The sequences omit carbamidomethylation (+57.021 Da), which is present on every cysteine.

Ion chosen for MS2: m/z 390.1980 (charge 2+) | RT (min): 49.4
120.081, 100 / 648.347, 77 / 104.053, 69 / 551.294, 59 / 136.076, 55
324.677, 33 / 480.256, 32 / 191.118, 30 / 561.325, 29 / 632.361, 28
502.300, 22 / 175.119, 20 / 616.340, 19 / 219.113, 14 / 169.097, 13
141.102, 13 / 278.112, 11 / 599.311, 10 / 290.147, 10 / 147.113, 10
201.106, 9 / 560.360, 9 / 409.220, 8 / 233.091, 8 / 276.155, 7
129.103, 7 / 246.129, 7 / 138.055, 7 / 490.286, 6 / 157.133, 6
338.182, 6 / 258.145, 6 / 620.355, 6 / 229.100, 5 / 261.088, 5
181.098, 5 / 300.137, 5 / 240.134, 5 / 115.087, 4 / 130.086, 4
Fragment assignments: 104.053 -> Imm-M | 120.081 -> Imm-F | 141.102 -> int(PA-CO) | 169.097 -> int(PA) | 175.119 -> y1 | 191.118 -> int(AF-CO) | 201.106 -> a2 | 219.113 -> int(AF) | 229.100 -> b2 | 240.134 -> int(PAA) | 300.137 -> b3 | 324.677 -> y6++ | 409.220 -> y3 | 480.256 -> y4 | 551.294 -> y5 | 648.347 -> y6
Top candidate: MPAAFSR
Reliability: 99%
PTMs: none; Molecular formula: C34H54N10O9S; Share of listed intensity explained: 63%; Cleavages seen: 5 of 6; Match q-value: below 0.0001

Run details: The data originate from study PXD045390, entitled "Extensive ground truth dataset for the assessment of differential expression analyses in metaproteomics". Cleavage enzyme: trypsin. Fragmentation by HCD; spectra measured on Orbitrap Exploris 480.